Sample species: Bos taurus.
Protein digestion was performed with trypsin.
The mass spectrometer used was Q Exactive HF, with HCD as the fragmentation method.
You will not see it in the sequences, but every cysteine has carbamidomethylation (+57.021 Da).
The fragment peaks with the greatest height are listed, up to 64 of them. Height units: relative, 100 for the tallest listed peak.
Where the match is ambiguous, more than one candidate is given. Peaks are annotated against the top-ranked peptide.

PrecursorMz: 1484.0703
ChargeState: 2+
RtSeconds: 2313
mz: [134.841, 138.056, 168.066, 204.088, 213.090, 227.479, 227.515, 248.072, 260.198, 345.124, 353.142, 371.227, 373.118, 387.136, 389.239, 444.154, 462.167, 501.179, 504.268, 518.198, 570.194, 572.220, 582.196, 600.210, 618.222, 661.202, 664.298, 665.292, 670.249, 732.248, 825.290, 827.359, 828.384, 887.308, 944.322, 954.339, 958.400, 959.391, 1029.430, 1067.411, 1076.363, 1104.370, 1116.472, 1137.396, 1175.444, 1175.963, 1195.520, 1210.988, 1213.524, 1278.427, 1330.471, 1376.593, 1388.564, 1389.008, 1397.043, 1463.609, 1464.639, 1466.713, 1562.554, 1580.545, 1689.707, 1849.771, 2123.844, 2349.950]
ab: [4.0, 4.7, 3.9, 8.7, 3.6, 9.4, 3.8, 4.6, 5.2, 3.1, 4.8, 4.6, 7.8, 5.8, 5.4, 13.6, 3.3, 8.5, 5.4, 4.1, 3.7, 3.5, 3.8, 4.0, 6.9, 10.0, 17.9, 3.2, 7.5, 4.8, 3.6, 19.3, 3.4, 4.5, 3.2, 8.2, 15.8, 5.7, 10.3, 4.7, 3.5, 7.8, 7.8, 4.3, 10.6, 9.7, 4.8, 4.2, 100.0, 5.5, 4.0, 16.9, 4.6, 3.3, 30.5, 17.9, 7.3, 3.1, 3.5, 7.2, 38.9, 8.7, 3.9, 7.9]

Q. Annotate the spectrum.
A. 213.090 = int. PN[Deamidated], 260.198 = y2, 371.227 = y3-H2O, 373.118 = int. PN[Deamidated]C, 387.136 = int. PEC, 389.239 = y3, 444.154 = int. PN[Deamidated]CA, 501.179 = int. PECN, 504.268 = y4, 600.210 = b6-H2O, 618.222 = b6, 664.298 = y5, 670.249 = int. PN[Deamidated]CAPE, 827.359 = y6, 958.400 = y7, 1029.430 = y8, 1116.472 = y9, 1175.444 = y19^2, 1195.520 = y10-H2O, 1210.988 = y20^2, 1213.524 = y10, 1278.427 = b11, 1376.593 = y11, 1397.043 = y23^2, 1463.609 = y12, 1689.707 = y14, 1849.771 = y15, 2123.844 = y17, 2349.950 = y19

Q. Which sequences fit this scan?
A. SSPN[Deamidated]CAPECNCPESYPSAMYCDELK, probable

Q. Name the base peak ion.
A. The signal at m/z 1213.524 is annotated y10: the last 10 residues (PSAMYCDELK), charge 1+.

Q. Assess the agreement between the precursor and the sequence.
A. m/z (calc) = 1484.0659; error = +2.9 ppm.

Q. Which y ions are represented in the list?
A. y2, y3, y4, y5, y6, y7, y8, y9, y10, y11, y12, y14, y15, y17, y19, y20 and y23.

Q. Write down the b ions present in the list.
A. b6 and b11.